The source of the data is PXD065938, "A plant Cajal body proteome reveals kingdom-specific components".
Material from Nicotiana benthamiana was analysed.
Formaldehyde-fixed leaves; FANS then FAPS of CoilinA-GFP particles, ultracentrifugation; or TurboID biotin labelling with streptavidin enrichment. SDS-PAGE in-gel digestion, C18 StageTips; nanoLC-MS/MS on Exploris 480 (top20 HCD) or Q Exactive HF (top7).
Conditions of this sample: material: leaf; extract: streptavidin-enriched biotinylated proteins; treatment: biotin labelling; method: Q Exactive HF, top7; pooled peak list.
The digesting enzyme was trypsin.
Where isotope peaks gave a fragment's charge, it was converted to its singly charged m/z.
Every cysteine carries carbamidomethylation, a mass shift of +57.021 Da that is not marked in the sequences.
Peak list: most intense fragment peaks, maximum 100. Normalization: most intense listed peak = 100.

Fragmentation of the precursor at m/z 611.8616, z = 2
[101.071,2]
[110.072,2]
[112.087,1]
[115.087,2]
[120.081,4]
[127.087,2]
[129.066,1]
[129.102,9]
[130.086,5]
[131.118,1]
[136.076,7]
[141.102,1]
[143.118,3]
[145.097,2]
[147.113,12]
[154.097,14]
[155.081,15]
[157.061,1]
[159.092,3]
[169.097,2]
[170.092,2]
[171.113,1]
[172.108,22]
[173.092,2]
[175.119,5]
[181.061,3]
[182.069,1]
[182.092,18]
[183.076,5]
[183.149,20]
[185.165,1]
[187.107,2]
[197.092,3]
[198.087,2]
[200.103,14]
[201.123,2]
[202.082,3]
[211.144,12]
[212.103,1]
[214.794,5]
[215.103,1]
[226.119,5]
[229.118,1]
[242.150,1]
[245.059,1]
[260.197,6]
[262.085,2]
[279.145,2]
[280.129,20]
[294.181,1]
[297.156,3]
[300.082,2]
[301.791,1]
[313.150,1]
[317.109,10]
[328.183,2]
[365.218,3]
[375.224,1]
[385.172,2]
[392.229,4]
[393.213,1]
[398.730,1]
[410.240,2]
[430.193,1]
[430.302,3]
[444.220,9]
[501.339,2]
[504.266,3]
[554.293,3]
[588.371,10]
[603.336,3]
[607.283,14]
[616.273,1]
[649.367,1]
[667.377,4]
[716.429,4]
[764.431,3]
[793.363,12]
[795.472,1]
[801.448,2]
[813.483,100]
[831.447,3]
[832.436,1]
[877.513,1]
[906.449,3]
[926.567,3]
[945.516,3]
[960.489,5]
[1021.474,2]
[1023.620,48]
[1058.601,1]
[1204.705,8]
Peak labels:
ion	m/z
a1	101.07
internal AG	129.07
y1-H2O	129.10
y1-NH3	130.09
internal AP-CO	141.10
internal GL-CO	143.12
y1	147.11
internal AP	169.10
internal GL	171.11
a2	172.11
b2-H2O	182.09
b2-NH3	183.08
internal PL-CO	183.15
b2	200.10
internal PL	211.14
internal PQ	226.12
internal AGL	242.15
y2	260.20
b3-H2O	279.15
b3-NH3	280.13
b3	297.16
internal PQS	313.15
b4-H2O	392.23
b4-NH3	393.21
y8-NH3++	398.73
b4	410.24
y4	430.30
y5	501.34
internal PQSAGL	554.29
y6	588.37
y7	716.43
y8-H2O	795.47
y8	813.48
b9-H2O	832.44
y9	926.57
b10-H2O	945.52
y10	1023.62
b11-H2O	1058.60
Putative peptide: QAPLPQSAGLLK (confident)
Elemental formula: C55H95N15O16 | Calculated mass: 1221.7081 Da | Intensity explained: 66% | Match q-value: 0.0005 | Protein match: Uncharacterized protein LOC104218542 (LOC104218542, A0A1U7VR03) | Protein positions: 11-22 | Order not fixed by the main ion series: Q1-A2, G9-L10